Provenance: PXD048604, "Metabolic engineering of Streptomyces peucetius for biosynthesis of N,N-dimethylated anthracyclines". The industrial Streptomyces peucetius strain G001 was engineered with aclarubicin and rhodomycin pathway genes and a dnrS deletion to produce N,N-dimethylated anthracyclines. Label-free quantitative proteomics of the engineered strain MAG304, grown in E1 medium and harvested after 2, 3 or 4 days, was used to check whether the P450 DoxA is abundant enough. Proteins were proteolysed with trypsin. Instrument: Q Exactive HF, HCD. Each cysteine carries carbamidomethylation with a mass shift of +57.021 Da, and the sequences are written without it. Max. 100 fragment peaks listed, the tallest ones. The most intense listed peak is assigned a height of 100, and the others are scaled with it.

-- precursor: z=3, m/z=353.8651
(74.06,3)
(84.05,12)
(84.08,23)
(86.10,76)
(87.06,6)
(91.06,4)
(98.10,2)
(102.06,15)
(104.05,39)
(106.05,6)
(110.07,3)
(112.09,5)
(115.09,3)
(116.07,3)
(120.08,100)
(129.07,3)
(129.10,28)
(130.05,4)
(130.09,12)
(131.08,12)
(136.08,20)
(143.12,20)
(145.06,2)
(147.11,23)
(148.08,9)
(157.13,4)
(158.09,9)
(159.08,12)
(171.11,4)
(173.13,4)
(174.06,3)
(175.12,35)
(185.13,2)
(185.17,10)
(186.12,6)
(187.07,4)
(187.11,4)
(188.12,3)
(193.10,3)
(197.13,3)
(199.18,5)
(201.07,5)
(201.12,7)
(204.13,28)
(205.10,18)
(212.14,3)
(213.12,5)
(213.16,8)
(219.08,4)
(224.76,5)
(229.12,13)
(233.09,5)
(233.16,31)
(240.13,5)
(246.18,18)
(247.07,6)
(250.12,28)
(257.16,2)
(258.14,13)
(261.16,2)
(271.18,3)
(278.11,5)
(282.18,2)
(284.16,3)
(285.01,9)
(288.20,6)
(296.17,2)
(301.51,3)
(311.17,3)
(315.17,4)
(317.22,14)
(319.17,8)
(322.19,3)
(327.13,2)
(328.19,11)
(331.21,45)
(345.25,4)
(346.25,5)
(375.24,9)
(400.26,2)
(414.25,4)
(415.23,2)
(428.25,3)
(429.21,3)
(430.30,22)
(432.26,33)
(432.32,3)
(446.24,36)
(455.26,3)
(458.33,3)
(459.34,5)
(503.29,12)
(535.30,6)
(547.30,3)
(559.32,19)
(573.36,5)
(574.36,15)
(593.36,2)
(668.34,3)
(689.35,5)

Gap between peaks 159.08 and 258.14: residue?
The match is valine (V): gap 99.06, residue mass 99.07.

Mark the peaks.
ion	m/z
imm(E-H2O)	84.05
imm(L/I)	86.10
imm(E)	102.06
imm(R-NH3)	112.09
a2+	131.08
y1-NH3+	158.09
b2+	159.08
y1+	175.12
y3++	188.12
b3-H2O+	240.13
b3+	258.14
y2-NH3+	271.18
y2+	288.20
y3+	375.24
y4-H2O+	414.25
y4-NH3+	415.23
b5+	428.25
y4+	432.26
y5+	503.29
y7+	689.35

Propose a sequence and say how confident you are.
SAVIGEAGSLR (confidence 99%)